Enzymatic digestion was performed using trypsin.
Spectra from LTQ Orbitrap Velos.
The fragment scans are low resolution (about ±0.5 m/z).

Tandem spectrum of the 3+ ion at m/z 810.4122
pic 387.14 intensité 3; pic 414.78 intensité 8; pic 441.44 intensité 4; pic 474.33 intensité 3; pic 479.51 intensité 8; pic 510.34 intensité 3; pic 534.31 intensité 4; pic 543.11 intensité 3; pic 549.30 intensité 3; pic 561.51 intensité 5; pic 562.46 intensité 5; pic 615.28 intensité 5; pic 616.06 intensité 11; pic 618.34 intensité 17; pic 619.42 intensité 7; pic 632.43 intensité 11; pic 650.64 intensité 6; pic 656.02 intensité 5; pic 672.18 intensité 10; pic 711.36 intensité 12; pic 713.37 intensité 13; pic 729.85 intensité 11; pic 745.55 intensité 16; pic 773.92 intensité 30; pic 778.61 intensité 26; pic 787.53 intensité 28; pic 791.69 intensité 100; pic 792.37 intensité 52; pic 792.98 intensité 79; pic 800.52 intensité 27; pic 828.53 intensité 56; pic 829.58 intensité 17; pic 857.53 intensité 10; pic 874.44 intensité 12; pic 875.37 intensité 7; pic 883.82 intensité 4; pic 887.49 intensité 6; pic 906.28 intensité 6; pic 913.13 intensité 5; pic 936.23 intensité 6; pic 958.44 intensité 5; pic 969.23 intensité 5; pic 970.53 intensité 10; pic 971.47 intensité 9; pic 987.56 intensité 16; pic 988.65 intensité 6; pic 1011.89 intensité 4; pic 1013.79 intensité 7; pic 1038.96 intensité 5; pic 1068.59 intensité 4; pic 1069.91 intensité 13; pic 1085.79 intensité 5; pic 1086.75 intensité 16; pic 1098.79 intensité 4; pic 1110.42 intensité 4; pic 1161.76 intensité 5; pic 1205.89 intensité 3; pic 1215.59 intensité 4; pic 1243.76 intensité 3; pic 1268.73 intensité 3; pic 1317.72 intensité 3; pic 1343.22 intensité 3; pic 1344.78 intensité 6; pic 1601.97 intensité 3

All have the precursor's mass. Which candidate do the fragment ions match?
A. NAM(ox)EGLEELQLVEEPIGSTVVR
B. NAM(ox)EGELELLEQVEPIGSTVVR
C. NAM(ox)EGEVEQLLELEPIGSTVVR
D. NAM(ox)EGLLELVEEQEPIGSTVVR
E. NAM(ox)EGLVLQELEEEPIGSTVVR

Answer: D, NAM(ox)EGLLELVEEQEPIGSTVVR. b and y ions that find a matching peak: 10 for A, 7 for B, 8 for C, 19 for D and 13 for E.

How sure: 99%
Labelled peaks:
  474.33 y4+
  561.51 y5+ +S
  618.34 y6+ +G
  828.53 y8+ +PI
  414.78 y8++
  479.51 y9++ +E
  1085.79 y10+ +Q
  778.61 y14++
  632.43 b6+
  745.55 b7+ +L
  874.44 b8+ +E
  987.56 b9+ +L
  1086.75 b10+ +V
  1215.59 b11+ +E
  1344.78 b12+ +E
  1601.97 b14+ +QE
  615.28 b6-NH3+
  857.53 b8-NH3+
  970.53 b9-NH3+
  792.37 b14-H2O++
  1069.91 b20-H2O++
  619.42 y6+ M+1
  829.58 y8+ M+1
  875.37 b8+ M+1
  988.65 b9+ M+1